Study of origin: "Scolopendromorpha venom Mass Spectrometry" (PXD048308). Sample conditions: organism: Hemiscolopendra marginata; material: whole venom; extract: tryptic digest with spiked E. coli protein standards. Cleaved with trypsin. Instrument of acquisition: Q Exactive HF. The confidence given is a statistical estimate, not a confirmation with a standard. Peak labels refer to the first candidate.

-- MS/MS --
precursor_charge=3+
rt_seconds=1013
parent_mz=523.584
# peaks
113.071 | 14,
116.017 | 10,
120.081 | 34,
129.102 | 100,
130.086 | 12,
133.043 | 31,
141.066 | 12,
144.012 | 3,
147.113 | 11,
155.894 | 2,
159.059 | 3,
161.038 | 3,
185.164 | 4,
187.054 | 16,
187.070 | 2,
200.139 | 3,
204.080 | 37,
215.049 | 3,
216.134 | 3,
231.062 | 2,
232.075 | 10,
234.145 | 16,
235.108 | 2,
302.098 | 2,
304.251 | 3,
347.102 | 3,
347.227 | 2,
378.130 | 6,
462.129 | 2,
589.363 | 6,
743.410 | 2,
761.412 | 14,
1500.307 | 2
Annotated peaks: 129.102 y1-H2O | 204.080 a2 | 120.081 imm. F | 133.043 a1 | 234.145 y2 | 761.412 y8 | 130.086 y1-NH3 | 147.113 y1 | 232.075 b2 | 589.363 y6 | 378.130 internal DDF | 347.102 b3 | 200.139 internal AK | 216.134 y2-H2O | 302.098 internal ADD | 743.410 y8-H2O | 231.062 internal DD | 187.070 internal AD | 462.129 b4 | 347.227 y3
Peptide matches:
* C(+57.02)ADDFAKGDGGKISK (prob. 99%)
PTMs: carbamidomethylation on C1 | Theoretical neutral mass: 1567.7301 Da | Matched intensity: 80% | Bond coverage: 8 of 14 | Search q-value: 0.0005 | Stretches of unproven order: C1-A2, F5-K7, G8-D9, G10-K12